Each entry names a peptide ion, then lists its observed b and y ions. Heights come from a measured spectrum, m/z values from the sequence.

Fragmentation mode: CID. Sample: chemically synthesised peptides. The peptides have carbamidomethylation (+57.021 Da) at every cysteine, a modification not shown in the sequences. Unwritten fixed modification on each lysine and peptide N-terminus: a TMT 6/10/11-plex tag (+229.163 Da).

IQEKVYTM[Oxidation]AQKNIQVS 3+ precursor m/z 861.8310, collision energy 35
479.310 50 b4++
528.845 50 b5++
600.355 25 b3+
610.376 75 b6++
660.900 100 b7++
734.418 50 b8++
769.936 50 b9++
833.966 25 b10++
917.562 25 y6+
1012.594 50 b11++
1069.616 50 b12++
1116.657 25 y8+
1121.119 50 y15++
1126.158 75 b13++

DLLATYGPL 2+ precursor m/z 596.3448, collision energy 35
229.155 55 y2+
286.176 62 y3+
345.197 10 b1+
449.239 47 y4+
458.281 2 b2+
550.287 54 y5+
571.365 15 b3+
642.402 54 b4+
734.408 8 y7+
743.450 61 b5+
847.492 16 y8+
906.513 100 b6+
963.535 91 b7+
1060.588 7 b8+

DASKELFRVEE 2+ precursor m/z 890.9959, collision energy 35
345.197 7 b1+
416.234 1 b2+
495.287 2 b5++
532.273 3 y4+
551.829 3 b6++
625.363 5 b7++
639.866 1 y8++
679.341 2 y5+
683.382 3 y9++
703.414 15 b8++
718.901 100 y10++
752.948 6 b9++
792.425 12 y6+
817.469 60 b10++
860.524 14 b4+
921.468 3 y7+
989.567 9 b5+
1102.651 2 b6+
1249.719 3 b7+
1278.725 2 y8+
1365.758 2 y9+
1436.795 7 y10+

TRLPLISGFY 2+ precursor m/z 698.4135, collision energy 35
329.150 13 y2+
331.218 3 b1+
386.171 3 y3+
405.774 13 b5++
462.316 15 b6++
473.203 4 y4+
487.319 11 b2+
505.832 22 b7++
533.308 4 y9++
534.342 76 b8++
586.287 4 y5+
600.403 9 b3+
607.877 100 b9++
796.424 7 y7+
810.540 14 b5+
909.508 3 y8+
923.624 32 b6+
1010.656 11 b7+
1065.609 4 y9+
1067.677 29 b8+
1214.746 5 b9+

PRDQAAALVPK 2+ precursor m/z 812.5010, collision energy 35
376.276 11 y1+
470.264 4 b7++
473.328 100 y2+
483.324 3 b2+
526.806 7 b8++
571.343 3 y9++
572.397 8 y3+
576.340 4 b9++
598.351 13 b3+
624.867 1 b10++
649.393 2 y10++
685.481 3 y4+
726.410 2 b4+
756.518 4 y5+
797.447 6 b5+
827.555 2 y6+
868.484 3 b6+
898.592 1 y7+
939.521 5 b7+
1026.651 9 y8+
1052.605 18 b8+
1141.678 4 y9+
1151.673 96 b9+
1248.726 2 b10+

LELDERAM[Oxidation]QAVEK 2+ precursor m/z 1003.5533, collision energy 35
376.276 11 y1+
472.297 2 b2+
505.318 4 y2+
585.381 2 b3+
589.332 3 y8++
604.387 4 y3+
653.853 14 y9++
675.424 4 y4+
700.408 26 b4+
701.864 7 b10++
751.398 1 b11++
767.908 7 y11++
803.482 2 y5+
815.919 3 b12++
829.450 9 b5+
832.430 4 y12++
950.518 100 y6+
985.552 9 b6+
1021.555 2 y7+
1056.589 1 b7+
1177.656 2 y8+
1203.624 2 b8+
1306.699 13 y9+
1331.683 2 b9+
1501.788 5 b11+
1534.810 1 y11+
1630.831 8 b12+

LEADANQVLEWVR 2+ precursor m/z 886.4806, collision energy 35
343.254 17 b1+
460.267 21 y3+
472.297 31 b2+
543.334 12 b3+
557.804 1 y9++
589.309 9 y4+
658.361 100 b4+
702.393 10 y5+
729.398 11 b5+
801.462 9 y6+
843.441 9 b6+
929.520 6 y7+
971.500 19 b7+
1043.563 12 y8+
1070.568 22 b8+
1114.600 94 y9+
1183.652 16 b9+
1229.627 15 y10+
1300.664 33 y11+
1312.695 37 b10+
1429.707 27 y12+
1498.774 5 b11+
1597.842 12 b12+

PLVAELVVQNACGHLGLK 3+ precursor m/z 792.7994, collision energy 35
273.694 1 y3++
327.223 3 b1+
330.236 2 y4++
376.276 44 y1+
398.766 10 y5++
427.276 4 y6++
440.307 12 b2+
489.360 15 y2+
507.292 14 y7++
539.375 16 b3+
542.810 8 y8++
546.381 100 y3+
599.832 10 y9++
610.413 13 b4+
659.465 57 y4+
663.861 9 y10++
713.395 27 y11++
739.455 56 b5+
762.930 14 y12++
796.524 5 y5+
819.472 22 y13++
852.539 36 b6+
853.546 50 y6+
859.466 77 b14++
883.993 6 y14++
916.009 56 b15++
919.511 15 y15++
944.519 24 b16++
951.608 60 b7+
969.046 8 y16++
1001.061 21 b17++
1013.576 29 y7+
1025.588 10 y17++
1050.676 31 b8+
1084.614 11 y8+
1178.735 8 b9+
1198.656 10 y9+
1292.778 7 b10+
1326.715 6 y10+
1363.815 8 b11+
1425.783 8 y11+
1523.845 6 b12+
1524.852 3 y12+
1580.867 5 b13+